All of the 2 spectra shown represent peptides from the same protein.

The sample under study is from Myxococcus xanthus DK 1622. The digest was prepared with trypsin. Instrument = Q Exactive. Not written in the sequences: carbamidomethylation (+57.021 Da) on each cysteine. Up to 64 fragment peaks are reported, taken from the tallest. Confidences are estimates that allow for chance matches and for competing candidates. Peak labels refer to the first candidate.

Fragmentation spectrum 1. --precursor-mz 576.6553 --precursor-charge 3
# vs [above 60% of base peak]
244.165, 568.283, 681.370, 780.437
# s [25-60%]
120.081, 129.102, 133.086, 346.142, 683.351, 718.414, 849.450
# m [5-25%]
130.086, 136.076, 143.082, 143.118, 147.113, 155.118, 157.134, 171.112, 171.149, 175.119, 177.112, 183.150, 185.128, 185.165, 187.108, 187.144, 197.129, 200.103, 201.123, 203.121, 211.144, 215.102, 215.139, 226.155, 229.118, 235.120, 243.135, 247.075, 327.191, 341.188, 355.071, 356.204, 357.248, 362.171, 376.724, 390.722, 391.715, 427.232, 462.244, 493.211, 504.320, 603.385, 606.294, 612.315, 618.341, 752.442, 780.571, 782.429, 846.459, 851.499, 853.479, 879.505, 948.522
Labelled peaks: y1 at 147.113, y2 at 244.165, y3 at 357.248, y4 at 504.320, y5 at 603.385, y6 at 718.414, y7 at 849.450, y8 at 948.522, b2 at 200.103, b3 at 356.204, b5 at 568.283, b6 at 681.370, b6(2+) at 341.188, b7 at 780.437, b7(2+) at 390.722, b8 at 879.505, y1-18 at 129.102, y1-17 at 130.086, y2-18 at 226.155, b14-18(2+) at 782.429, a7 at 752.442, int. LP-28 at 183.150, int. DV-28 at 187.108, int. DL-28 at 201.123, int. LP at 211.144, int. DV at 215.102, int. DL at 229.118, int. MD at 247.075, int. VMD at 346.142, int. DVF at 362.171, int. MDVF at 493.211, immonium F at 120.081
Matches:
#1 AQRPDLVVMDVFLPK | firm

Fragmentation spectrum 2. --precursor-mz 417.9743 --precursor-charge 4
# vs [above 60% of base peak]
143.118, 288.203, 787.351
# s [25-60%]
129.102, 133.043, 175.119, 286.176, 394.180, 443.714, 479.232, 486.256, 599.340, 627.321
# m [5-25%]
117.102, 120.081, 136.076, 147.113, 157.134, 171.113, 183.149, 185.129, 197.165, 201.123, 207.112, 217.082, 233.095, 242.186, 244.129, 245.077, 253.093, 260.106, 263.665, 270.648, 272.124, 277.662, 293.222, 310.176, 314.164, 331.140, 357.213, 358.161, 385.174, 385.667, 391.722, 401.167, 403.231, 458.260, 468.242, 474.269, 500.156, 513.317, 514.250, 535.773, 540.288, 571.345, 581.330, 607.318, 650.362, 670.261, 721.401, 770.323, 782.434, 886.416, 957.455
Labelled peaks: y1 at 175.119, y2 at 288.203, y3 at 403.231, y4 at 540.288, y4(2+) at 270.648, y5 at 627.321, y5(2+) at 314.164, y6 at 787.351, y6(2+) at 394.180, y7 at 886.416, y7(2+) at 443.714, y8 at 957.455, y8(2+) at 479.232, y9(2+) at 535.773, b2 at 242.186, b3 at 357.213, b4 at 486.256, b5 at 599.340, y6-17 at 770.323, y6-18(2+) at 385.174, y6-17(2+) at 385.667, b4-18 at 468.242, b5-18 at 581.330, a4 at 458.260, a5 at 571.345, int. AV-28 at 143.118, int. IA-28 at 157.134, int. AV at 171.113, int. IA at 185.129, int. DE-28 at 217.082, int. KD at 244.129, int. DE at 245.077, int. HD at 253.093, int. VC at 260.106, int. DEI at 358.161, int. CSHD at 500.156, immonium C(cam) at 133.043
Matches:
#1 LKDEIIAVCSHDLR | firm

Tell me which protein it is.
histidine kinase (MXAN_4640, Q1D3G7).

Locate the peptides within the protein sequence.
LKDEIIAVCSHDLR (326-339), AQRPDLVVMDVFLPK (606-620).

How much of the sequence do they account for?
Coverage 3% (29/836 residues).